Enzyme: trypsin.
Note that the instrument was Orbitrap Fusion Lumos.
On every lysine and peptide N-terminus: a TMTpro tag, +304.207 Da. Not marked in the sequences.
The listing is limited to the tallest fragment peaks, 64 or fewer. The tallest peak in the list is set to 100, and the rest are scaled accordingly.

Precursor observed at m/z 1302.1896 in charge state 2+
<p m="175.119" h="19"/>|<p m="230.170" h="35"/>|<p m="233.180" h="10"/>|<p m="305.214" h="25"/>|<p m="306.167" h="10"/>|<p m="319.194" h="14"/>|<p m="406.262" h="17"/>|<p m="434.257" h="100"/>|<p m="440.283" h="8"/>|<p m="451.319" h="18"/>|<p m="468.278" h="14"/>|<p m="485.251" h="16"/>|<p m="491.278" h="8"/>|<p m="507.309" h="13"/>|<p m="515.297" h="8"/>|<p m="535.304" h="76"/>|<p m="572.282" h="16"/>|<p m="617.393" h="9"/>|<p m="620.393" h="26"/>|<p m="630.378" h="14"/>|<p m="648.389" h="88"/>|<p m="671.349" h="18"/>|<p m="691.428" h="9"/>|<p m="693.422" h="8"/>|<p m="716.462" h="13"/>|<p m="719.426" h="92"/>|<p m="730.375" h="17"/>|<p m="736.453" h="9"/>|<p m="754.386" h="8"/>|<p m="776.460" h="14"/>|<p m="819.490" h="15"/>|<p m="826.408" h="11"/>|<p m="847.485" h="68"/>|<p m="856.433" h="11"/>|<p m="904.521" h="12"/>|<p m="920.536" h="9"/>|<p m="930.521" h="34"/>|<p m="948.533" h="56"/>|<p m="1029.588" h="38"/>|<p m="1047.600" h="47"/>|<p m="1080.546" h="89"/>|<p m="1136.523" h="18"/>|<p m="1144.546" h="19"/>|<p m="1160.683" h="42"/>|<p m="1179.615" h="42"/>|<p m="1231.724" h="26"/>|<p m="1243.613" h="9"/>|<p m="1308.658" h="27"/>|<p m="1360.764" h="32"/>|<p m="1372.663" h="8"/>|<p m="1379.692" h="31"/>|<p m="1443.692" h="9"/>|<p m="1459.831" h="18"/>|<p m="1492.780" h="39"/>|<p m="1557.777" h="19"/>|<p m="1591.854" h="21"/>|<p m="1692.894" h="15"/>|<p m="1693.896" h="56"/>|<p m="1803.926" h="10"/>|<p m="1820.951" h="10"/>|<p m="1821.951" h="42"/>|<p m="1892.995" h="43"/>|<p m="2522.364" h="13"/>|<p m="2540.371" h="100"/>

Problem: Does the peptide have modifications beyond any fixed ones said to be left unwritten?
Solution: Yes, report oxidation on M15.

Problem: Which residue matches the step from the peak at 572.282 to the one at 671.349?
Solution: The peaks are 99.067 apart, matching valine (V) with residue mass 99.068.

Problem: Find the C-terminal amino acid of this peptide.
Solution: Arginine, symbol R.

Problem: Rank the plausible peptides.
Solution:
* ETLAQTVLAEVPTQM[+15.9949]VSYFR (confidence 99%)

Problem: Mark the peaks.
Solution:
  434.257 b1
  719.426 b4
  1080.546 y9-CH4SO
  648.389 b3
  535.304 b2
  847.485 b5
  948.533 b6
  1047.600 b7
  1160.683 b8
  1179.615 y10-CH4SO
  1492.780 y13-CH4SO
  1029.588 b7-H2O
  930.521 b6-H2O
  1360.764 b10
  1379.692 y12-CH4SO
  1308.658 y11-CH4SO
  620.393 a3
  1231.724 b9
  305.214 whole tag
  1591.854 y14-CH4SO
  1144.546 y9
  175.119 y1
  1459.831 b11
  671.349 y5
  406.262 a1
  572.282 y4
  485.251 y3
  1692.894 y15-CH4SO
  819.490 a5
  630.378 b3-H2O
  507.309 a2
  1820.951 y16-CH4SO
  691.428 a4
  920.536 a6
  1243.613 y10
  1443.692 y12
  1372.663 y11
  754.386 y6-CH4SO

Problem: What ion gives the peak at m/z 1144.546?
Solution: The peak at m/z 1144.546 is the ion y9, which here means the last 9 residues (PTQMVSYFR), charge 1+.

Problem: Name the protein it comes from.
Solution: Copine-1 (Cpne1, Q8C166), residues 494 to 513.

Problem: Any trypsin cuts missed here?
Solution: No, none.

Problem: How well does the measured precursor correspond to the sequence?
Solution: Since the calculated m/z is 1302.1891, the error works out to +0.4 ppm.